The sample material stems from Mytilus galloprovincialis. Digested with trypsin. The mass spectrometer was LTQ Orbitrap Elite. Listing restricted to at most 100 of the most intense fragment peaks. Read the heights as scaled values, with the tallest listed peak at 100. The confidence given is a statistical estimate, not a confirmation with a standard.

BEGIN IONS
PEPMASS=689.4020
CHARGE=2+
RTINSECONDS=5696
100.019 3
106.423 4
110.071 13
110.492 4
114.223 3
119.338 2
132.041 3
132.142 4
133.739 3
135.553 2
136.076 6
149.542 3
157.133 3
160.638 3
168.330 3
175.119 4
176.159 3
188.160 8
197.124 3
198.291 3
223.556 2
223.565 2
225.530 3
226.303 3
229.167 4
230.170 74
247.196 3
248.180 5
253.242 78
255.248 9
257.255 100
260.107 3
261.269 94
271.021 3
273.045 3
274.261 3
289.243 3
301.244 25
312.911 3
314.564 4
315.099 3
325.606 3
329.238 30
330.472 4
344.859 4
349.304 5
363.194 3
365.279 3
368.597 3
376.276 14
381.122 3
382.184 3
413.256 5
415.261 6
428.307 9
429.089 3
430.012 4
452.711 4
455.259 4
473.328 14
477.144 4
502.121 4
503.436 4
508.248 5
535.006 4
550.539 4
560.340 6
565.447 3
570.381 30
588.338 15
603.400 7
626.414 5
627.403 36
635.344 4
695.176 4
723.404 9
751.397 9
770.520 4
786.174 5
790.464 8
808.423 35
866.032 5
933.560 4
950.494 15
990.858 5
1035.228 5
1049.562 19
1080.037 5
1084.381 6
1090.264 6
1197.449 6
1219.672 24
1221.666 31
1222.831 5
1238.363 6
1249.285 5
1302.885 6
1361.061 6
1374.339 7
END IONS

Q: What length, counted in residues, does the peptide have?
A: Length: 8 residues.

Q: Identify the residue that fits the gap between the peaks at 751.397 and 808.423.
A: Taking the difference yields 57.026, in agreement with glycine (G), residue mass 57.021.

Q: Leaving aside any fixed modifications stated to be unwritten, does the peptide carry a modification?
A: Yes, modified as follows: a TMT 6/10/11-plex tag on the N-terminus, carbamidomethylation on C3 and a TMT 6/10/11-plex tag on K8.

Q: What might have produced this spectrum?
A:
#1 [+229.1629]-VVC[+57.0215]YGPPK[+229.1629], confident, 99%

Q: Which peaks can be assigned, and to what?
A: 136.076 is Imm-Y, 230.170 is cleaved tag, 301.244 is a1, 329.238 is b1, 376.276 is y1, 381.122 is int(C[+57.0215]YG), 428.307 is b2, 473.328 is y2, 560.340 is a3, 570.381 is y3, 588.338 is b3, 627.403 is y4, 723.404 is a4, 751.397 is b4, 790.464 is y5, 808.423 is b5, 950.494 is y6, 1049.562 is y7

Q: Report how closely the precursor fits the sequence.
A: Theory gives m/z 689.4019; the error is then +0.2 ppm.

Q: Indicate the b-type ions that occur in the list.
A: b1, b2, b3, b4 and b5.